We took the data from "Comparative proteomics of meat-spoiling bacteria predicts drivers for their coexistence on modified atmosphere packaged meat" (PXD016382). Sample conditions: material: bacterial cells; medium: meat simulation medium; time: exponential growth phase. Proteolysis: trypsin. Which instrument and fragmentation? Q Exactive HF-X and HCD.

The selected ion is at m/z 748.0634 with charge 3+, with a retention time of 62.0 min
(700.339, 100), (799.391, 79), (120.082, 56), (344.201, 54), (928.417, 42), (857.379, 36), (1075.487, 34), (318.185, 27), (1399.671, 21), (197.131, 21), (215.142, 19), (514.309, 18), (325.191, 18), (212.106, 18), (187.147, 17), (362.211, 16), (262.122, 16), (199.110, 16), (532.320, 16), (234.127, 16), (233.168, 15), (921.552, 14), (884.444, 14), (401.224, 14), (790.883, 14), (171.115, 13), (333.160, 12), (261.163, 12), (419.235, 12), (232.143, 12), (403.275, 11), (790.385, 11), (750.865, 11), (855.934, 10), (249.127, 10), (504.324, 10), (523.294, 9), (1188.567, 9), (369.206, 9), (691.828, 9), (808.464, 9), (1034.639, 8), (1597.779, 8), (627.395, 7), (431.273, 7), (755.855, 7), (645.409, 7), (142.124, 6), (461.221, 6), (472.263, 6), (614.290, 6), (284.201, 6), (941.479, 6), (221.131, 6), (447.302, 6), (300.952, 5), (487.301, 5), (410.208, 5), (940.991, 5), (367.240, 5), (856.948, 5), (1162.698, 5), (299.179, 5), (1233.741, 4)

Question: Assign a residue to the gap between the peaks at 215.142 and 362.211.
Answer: gap=147.069; residue=phenylalanine (F); residue mass=147.068

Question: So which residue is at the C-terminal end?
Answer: Residue: arginine (R).

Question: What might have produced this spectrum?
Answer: ITFLGLPTPNLFAGGENMHGR [99%]

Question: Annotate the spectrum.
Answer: 232.143 = y2, 369.206 = y3, 614.290 = y5, 857.379 = y8, 928.417 = y9, 1075.487 = y10, 1188.567 = y11, 1399.671 = y13, 700.339 = y13^2, 750.865 = y14^2, 1597.779 = y15, 799.391 = y15^2, 855.934 = y16^2, 884.444 = y17^2, 940.991 = y18^2, 215.142 = b2, 362.211 = b3, 532.320 = b5, 645.409 = b6, 691.828 = y13-17^2, 790.385 = y15-18^2, 790.883 = y15-17^2, 197.131 = b2-18, 344.201 = b3-18, 514.309 = b5-18, 627.395 = b6-18, 187.147 = a2, 504.324 = a5, 171.115 = int. LG, 199.110 = int. PT, 212.106 = int. PN, 221.131 = int. TF-28, 233.168 = int. FL-28, 249.127 = int. TF, 261.163 = int. FL, 284.201 = int. LGL, 318.185 = int. FLG, 325.191 = int. PNL, 410.208 = int. PTPN, 419.235 = int. TFLG, 431.273 = int. FLGL, 472.263 = int. PNLF, 523.294 = int. PTPNL, 120.082 = Imm-F
Looks chimeric with: NFAQILTFGTLAAK/2 at m/z 747.93, with 262.122 = b2, 333.160 = b3, 461.221 = b4, 808.464 = y8, 921.552 = y9, 1034.639 = y10, 1162.698 = y11, 1233.741 = y12